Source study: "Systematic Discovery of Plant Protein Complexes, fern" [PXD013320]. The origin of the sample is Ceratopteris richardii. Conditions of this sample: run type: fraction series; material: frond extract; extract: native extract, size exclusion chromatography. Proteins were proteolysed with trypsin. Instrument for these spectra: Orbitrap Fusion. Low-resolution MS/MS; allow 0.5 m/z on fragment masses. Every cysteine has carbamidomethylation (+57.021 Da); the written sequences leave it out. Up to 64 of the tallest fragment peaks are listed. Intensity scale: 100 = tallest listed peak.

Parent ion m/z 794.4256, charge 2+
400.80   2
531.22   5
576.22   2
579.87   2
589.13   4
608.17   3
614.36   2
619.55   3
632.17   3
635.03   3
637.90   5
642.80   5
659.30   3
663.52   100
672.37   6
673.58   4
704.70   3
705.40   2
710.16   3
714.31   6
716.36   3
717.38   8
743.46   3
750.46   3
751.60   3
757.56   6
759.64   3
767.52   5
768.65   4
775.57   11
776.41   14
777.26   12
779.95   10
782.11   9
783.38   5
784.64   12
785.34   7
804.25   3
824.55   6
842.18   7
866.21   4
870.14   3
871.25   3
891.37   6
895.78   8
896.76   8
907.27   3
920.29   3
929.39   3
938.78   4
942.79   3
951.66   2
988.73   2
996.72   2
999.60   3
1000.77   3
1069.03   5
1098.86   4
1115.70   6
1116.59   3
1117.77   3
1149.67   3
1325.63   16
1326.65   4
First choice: YVPIWEQPLSEVK 0.99
Modified residues: none
Elemental formula: C76H114N16O21
Explained intensity: 35%
Backbone bonds with an ion: 4 of 12
Neutral mass: 1586.837 Da
Assigned peaks:
400.80   2 [unknown]
531.22   5 [unknown]
576.22   2 [unknown]
579.87   2 [unknown]
589.13   4 [unknown]
608.17   3 [unknown]
614.36   2 [unknown]
619.55   3 [unknown]
632.17   3 [unknown]
635.03   3 [unknown]
637.90   5 [unknown]
642.80   5 [unknown]
659.30   3 [b5]
663.52   100 [y11^2]
672.37   6 [y6]
673.58   4 [unknown]
704.70   3 [unknown]
705.40   2 [unknown]
710.16   3 [unknown]
714.31   6 [unknown]
716.36   3 [unknown]
717.38   8 [unknown]
743.46   3 [unknown]
750.46   3 [unknown]
751.60   3 [unknown]
757.56   6 [unknown]
759.64   3 [unknown]
767.52   5 [unknown]
768.65   4 [unknown]
775.57   11 [unknown]
776.41   14 [unknown]
777.26   12 [unknown]
779.95   10 [unknown]
782.11   9 [unknown]
783.38   5 [y7-17]
784.64   12 [unknown]
785.34   7 [unknown]
804.25   3 [unknown]
824.55   6 [unknown]
842.18   7 [unknown]
866.21   4 [unknown]
870.14   3 [unknown]
871.25   3 [unknown]
891.37   6 [unknown]
895.78   8 [unknown]
896.76   8 [unknown]
907.27   3 [unknown]
920.29   3 [unknown]
929.39   3 [y8]
938.78   4 [unknown]
942.79   3 [unknown]
951.66   2 [unknown]
988.73   2 [unknown]
996.72   2 [unknown]
999.60   3 [unknown]
1000.77   3 [unknown]
1069.03   5 [unknown]
1098.86   4 [unknown]
1115.70   6 [y9]
1116.59   3 [y9 iso1]
1117.77   3 [unknown]
1149.67   3 [unknown]
1325.63   16 [y11 or b11-17]
1326.65   4 [unknown]